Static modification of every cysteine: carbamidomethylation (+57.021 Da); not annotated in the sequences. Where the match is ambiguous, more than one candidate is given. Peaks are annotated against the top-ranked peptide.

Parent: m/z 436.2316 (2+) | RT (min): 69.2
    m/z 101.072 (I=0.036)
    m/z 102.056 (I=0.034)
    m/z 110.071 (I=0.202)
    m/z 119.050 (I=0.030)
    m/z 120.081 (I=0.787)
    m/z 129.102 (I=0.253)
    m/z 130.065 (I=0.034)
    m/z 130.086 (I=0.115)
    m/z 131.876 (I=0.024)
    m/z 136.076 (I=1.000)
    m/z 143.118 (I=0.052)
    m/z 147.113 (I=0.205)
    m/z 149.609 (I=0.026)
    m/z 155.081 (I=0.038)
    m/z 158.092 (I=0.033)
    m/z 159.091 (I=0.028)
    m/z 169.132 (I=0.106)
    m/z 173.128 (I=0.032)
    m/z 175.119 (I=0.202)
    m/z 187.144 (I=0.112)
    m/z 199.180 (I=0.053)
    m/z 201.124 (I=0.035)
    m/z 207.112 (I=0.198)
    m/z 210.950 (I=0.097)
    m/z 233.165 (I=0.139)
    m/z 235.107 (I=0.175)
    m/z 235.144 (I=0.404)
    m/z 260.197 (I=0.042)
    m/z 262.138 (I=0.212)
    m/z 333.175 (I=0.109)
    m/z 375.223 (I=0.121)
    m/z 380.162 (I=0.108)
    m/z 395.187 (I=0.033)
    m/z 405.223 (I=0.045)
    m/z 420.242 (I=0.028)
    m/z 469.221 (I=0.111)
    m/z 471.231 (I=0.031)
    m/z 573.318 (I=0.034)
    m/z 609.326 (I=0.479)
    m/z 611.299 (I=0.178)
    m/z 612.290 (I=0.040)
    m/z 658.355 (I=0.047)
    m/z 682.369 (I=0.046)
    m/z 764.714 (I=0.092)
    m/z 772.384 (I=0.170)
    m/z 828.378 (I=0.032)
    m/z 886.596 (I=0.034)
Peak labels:
mz,ion
147.113,y1
262.138,y2
375.223,y3
609.326,y5
772.384,y6
129.102,y1-H2O
130.086,y1-NH3
235.144,a2
207.112,int SF-CO
235.107,int SF
120.081,immonium F
136.076,immonium Y
Hits:
1. VYSFLDK - 98%
Calculated mass: 870.4487 Da
Mass error: -0.1 ppm
Share of listed intensity explained: 64%
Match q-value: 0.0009
Observed mass: 870.449 Da

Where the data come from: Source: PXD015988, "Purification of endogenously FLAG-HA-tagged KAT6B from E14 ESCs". The sample material stems from Mus musculus. Endogenous KAT6B was tagged at its N-terminus with FLAG-HA by CRISPR editing in mouse E14 embryonic stem cells, and KAT6B with its associated proteins was purified from nuclear extract by anti-FLAG affinity purification to identify interaction partners. Three replicate purifications were analysed. The sample: strain: E14 embryonic stem cells; material: nuclear extract; genotype: endogenous N-terminal FLAG-HA-tagged Kat6b; treatment: FLAG affinity purification, bait KAT6B; extract: anti-FLAG pull-down eluate, in-gel trypsin digest. Peptides were produced with trypsin as the protease. Instrument and fragmentation method: Orbitrap Fusion Lumos, HCD.